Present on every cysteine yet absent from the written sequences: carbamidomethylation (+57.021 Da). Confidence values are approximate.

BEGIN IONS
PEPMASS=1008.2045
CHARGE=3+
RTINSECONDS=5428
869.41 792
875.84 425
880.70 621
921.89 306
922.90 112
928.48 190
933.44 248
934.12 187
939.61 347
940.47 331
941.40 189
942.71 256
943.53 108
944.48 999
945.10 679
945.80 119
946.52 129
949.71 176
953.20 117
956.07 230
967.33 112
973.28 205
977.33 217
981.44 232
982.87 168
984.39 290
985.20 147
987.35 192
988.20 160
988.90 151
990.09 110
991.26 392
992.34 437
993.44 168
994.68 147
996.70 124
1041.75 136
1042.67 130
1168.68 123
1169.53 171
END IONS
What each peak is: no assignments
Putative peptide: no reliable match

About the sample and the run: The proteins had been digested by trypsin. The data were collected using CID fragmentation. Fragment masses are of low resolution, good to about 0.5 m/z.